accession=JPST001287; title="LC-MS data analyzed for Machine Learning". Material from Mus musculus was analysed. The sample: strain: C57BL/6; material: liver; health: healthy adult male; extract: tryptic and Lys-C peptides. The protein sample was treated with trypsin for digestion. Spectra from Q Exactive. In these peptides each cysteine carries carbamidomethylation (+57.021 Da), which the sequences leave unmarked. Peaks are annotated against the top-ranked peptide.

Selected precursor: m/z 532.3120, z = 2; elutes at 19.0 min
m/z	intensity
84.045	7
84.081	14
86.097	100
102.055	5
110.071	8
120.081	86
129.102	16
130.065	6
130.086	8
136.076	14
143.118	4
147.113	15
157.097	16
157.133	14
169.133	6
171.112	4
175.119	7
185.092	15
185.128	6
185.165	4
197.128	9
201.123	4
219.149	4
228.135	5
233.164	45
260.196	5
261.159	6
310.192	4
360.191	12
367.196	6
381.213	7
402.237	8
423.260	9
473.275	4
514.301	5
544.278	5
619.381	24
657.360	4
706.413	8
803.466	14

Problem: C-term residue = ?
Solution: Residue: lysine (K).

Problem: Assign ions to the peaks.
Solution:
147.113 → y_1 +K
260.196 → y_2 +L
423.260 → y_3 +Y
619.381 → y_5 +PV
310.192 → y_5++
706.413 → y_6 +S
803.466 → y_7 +P
402.237 → y_7++
261.159 → b_2 +FL
129.102 → y_1-H2O
130.086 → y_1-NH3
233.164 → a_2
157.097 → internal-PS-CO
169.133 → internal-PV-CO
185.092 → internal-PS
197.128 → internal-PV
360.191 → internal-PVY
381.213 → internal-PSPV
473.275 → internal-PVYL
544.278 → internal-PSPVY
657.360 → internal-PSPVYL
84.081 → immonium K-NH3
86.097 → immonium L/I
120.081 → immonium F
136.076 → immonium Y

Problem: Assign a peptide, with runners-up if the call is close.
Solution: FLPSPVYLK
Certainty: 99%

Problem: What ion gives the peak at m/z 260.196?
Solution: The ion at m/z 260.196 is y_2, corresponding to the last 2 residues (LK), charge 1+.